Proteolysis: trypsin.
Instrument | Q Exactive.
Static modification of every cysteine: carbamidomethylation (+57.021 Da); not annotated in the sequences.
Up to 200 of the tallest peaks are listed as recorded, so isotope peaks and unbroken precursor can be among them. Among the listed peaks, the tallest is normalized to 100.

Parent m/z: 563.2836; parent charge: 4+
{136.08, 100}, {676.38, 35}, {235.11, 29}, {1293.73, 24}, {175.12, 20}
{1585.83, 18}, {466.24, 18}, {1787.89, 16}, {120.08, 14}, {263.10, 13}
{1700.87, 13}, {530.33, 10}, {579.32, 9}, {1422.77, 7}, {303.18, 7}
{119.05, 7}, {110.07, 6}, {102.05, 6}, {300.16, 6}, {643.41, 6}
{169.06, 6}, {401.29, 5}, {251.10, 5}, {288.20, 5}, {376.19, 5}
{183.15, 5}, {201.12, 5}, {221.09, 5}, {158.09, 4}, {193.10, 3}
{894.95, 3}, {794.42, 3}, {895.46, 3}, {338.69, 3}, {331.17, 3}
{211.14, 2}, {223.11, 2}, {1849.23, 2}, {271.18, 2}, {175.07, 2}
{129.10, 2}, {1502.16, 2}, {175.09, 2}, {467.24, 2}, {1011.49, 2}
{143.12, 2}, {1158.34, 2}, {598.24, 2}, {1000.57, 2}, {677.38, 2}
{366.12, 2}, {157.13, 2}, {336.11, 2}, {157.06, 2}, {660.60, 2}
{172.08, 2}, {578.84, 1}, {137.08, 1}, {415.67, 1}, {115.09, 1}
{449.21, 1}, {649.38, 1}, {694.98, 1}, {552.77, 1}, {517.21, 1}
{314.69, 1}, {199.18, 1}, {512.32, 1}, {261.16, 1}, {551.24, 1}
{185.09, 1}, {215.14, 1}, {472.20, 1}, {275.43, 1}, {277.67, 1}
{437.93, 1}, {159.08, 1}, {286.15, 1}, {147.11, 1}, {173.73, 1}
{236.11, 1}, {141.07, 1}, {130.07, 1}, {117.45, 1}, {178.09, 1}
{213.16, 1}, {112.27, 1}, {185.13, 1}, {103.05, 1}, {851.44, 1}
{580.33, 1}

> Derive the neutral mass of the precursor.
2249.105 Da, obtained as 4 × (m/z − 1.00728).

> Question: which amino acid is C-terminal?
It is arginine (R).

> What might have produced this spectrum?
1. EGLYSDYEHRDELLELIR | confident, 99%

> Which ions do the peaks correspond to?
* 102.05 = a1
* 110.07 = Imm-H
* 136.08 = Imm-Y
* 137.08 = Imm-Y iso1
* 158.09 = y1-NH3
* 159.08 = a2
* 169.06 = b2-H2O
* 175.12 = y1
* 223.11 = YS-CO internal
* 251.10 = YS internal
* 271.18 = y2-NH3
* 288.20 = y2
* 300.16 = b3
* 401.29 = y3
* 512.32 = y4-H2O
* 530.33 = y4
* 578.84 = y9 2+
* 643.41 = y5
* 1000.57 = y8
* 1293.73 = y10
* 1422.77 = y11
* 1585.83 = y12
* 1700.87 = y13
* 1787.89 = y14

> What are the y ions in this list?
y1, y2, y3, y4, y5, y8, y9, y10, y11, y12, y13 and y14.

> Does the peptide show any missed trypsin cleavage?
Cleavage was missed after R10, for a total of 1.

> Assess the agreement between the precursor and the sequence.
Using the theoretical m/z of 563.2814, one obtains an error of +3.9 ppm.

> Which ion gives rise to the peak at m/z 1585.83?
The peak at m/z 1585.83 is y12: the last 12 residues (YEHRDELLELIR), charge 1+.